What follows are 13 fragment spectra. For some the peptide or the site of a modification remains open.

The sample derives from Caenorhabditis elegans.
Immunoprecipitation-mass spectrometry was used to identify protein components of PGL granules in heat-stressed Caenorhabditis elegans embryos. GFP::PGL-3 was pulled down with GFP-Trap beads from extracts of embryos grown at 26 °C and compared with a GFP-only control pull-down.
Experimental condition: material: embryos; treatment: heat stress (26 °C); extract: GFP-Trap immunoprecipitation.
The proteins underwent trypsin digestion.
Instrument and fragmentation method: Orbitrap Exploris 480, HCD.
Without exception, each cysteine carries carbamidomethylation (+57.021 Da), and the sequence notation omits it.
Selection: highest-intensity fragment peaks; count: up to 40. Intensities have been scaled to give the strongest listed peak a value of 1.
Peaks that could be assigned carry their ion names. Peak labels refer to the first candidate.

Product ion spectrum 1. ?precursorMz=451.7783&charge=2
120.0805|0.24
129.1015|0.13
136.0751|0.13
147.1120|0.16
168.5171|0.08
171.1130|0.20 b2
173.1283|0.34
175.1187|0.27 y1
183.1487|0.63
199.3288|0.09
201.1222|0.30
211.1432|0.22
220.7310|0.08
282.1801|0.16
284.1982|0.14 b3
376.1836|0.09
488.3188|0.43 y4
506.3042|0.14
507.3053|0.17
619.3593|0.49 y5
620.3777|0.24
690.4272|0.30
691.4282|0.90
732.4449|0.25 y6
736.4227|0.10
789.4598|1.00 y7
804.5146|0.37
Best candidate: IGLMSILR
Assignment confidence: highly likely
PTMs: none
Elemental formula: C40H75N11O10S
Precursor error: +0.2 ppm

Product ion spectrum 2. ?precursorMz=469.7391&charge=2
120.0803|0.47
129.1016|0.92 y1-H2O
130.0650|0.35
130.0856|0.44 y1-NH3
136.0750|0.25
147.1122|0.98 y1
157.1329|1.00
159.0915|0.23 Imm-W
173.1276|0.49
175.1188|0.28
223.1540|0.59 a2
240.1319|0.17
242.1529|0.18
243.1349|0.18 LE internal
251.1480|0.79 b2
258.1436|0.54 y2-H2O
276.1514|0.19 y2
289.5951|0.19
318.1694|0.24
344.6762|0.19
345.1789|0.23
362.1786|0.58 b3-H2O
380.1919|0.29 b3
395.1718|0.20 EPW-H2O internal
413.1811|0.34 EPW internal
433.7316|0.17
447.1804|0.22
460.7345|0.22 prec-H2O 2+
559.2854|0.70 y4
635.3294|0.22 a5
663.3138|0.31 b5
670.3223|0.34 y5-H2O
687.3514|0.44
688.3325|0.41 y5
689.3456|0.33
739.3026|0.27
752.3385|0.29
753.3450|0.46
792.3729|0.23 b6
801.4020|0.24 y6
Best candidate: HLEPWEK
Assignment confidence: highly likely
PTMs: none
Elemental formula: C44H63N11O12
Precursor error: -2.3 ppm

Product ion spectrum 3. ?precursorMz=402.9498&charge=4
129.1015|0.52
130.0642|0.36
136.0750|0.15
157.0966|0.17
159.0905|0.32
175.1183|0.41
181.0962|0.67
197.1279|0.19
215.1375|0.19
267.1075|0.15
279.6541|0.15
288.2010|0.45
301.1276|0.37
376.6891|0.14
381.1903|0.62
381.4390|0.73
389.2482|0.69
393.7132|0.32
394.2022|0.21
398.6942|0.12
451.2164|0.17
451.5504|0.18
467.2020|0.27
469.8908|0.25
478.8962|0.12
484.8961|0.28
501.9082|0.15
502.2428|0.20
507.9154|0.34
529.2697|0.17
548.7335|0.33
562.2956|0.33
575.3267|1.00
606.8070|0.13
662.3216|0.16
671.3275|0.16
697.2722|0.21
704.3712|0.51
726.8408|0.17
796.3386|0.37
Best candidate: none found

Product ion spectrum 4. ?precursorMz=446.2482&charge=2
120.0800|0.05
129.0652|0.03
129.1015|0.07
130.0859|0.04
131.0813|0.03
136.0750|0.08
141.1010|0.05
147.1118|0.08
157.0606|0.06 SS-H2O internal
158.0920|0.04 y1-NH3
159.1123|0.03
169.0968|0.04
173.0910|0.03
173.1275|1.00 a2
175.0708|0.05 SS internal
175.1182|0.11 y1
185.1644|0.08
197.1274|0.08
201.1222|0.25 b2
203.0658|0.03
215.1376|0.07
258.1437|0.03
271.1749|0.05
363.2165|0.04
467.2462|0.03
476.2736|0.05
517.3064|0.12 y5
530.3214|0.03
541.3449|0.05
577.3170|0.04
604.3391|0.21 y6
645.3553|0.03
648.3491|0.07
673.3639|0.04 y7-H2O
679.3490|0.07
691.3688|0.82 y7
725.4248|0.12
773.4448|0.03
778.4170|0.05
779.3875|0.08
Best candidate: SLSSASIAR
Assignment confidence: more likely than not

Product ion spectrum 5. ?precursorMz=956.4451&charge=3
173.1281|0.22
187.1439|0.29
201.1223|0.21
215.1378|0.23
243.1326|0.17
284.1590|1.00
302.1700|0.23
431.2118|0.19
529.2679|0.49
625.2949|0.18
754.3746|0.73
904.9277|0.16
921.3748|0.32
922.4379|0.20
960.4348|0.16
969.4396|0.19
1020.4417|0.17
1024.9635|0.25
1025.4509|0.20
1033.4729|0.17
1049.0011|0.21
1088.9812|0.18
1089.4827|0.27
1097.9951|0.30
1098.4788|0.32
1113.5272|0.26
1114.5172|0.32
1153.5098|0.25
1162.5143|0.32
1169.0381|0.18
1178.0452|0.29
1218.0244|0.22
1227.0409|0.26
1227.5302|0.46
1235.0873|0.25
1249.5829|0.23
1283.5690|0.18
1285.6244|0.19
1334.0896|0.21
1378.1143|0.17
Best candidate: unknown

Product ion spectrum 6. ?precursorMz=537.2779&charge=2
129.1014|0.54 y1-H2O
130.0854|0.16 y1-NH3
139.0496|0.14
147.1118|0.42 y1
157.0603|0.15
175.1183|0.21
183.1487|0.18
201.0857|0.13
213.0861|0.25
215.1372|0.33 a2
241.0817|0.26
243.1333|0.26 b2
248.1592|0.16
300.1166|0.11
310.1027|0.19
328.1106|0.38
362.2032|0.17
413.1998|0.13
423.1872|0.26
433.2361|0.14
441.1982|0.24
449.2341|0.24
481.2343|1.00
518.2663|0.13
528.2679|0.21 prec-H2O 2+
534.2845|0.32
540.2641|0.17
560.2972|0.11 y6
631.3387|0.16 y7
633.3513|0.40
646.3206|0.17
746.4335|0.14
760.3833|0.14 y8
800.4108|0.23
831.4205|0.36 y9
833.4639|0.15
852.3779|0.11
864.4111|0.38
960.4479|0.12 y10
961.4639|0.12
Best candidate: LEAEAAAEAAK
Assignment confidence: almost certain
PTMs: none
Elemental formula: C45H76N12O18
Precursor error: +1.1 ppm

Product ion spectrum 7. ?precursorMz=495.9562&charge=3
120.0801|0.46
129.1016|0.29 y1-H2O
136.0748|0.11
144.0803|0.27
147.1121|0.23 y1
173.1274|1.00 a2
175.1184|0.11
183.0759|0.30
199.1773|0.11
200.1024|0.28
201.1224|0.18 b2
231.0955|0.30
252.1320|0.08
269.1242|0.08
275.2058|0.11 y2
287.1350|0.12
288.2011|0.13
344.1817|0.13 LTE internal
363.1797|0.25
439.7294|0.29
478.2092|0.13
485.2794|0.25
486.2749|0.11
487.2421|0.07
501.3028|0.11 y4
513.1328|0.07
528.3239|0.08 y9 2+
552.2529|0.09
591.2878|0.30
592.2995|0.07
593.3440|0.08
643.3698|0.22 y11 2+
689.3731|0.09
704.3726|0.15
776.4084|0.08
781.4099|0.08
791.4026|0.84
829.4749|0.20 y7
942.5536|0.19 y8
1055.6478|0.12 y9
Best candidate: SLTEILAEKPEKK
Assignment confidence: highly likely
PTMs: none
Elemental formula: C66H116N16O22
Precursor error: +1.2 ppm

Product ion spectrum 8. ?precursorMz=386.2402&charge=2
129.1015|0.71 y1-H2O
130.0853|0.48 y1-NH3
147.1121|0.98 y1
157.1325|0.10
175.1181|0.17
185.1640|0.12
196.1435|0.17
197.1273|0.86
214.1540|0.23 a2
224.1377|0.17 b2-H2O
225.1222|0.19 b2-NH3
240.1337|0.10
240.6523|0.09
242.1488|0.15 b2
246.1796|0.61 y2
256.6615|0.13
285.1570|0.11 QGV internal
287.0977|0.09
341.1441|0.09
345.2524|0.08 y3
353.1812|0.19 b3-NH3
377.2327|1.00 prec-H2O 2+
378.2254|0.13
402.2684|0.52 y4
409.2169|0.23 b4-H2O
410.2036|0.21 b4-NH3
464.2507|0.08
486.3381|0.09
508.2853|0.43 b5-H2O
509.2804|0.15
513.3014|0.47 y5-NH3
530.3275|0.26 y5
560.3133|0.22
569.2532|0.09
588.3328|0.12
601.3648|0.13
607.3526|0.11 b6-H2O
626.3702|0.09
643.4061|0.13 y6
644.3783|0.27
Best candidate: QLQGVVK
Assignment confidence: almost certain
PTMs: none
Elemental formula: C34H62N10O10
Precursor error: +1.0 ppm

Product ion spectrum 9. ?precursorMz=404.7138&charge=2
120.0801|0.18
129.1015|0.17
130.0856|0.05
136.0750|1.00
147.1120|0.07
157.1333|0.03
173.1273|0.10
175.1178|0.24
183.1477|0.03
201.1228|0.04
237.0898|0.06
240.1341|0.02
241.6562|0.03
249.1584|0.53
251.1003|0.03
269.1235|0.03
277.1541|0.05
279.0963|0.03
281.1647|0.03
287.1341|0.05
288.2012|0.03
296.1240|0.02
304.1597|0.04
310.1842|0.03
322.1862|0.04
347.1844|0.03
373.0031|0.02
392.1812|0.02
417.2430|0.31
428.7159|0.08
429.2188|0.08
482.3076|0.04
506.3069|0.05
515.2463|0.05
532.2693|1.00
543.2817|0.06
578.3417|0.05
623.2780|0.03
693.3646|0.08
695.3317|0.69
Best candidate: not identified

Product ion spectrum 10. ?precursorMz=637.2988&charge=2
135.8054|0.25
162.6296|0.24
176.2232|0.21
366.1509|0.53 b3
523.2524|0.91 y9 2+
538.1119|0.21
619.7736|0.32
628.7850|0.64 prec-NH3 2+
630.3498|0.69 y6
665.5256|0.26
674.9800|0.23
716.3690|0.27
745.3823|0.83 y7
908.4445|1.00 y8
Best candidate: NNHYDSPAVTR
Assignment confidence: highly likely
PTMs: none
Elemental formula: C53H80N18O19
Precursor error: -1.3 ppm

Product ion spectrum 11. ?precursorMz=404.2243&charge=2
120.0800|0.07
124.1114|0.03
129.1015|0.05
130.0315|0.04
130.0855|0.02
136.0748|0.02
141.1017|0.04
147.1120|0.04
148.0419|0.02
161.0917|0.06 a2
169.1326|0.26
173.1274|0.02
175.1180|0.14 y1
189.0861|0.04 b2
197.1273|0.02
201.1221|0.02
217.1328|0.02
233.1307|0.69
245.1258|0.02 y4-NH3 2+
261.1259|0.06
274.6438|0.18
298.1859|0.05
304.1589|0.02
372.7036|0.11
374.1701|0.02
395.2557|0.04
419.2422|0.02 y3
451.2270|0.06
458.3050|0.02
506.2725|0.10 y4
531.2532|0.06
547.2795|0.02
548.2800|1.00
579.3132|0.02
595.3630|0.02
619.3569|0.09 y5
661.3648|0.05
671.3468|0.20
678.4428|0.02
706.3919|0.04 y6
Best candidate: TSLSLMR
Assignment confidence: highly likely
PTMs: none
Elemental formula: C33H62N10O11S
Precursor error: +2.5 ppm

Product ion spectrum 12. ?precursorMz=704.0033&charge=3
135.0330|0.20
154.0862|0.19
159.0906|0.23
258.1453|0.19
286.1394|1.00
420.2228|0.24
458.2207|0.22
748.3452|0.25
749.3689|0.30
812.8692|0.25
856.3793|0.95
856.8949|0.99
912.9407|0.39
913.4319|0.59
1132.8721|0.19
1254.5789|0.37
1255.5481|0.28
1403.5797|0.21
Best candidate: none found

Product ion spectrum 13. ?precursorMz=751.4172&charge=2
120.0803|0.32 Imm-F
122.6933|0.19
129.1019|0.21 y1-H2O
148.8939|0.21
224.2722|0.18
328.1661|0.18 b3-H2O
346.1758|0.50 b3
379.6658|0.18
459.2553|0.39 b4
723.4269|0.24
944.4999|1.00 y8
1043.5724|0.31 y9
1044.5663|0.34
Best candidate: TPFIVPLQETTQK
Assignment confidence: highly likely
PTMs: none
Elemental formula: C69H112N16O21
Precursor error: +0.7 ppm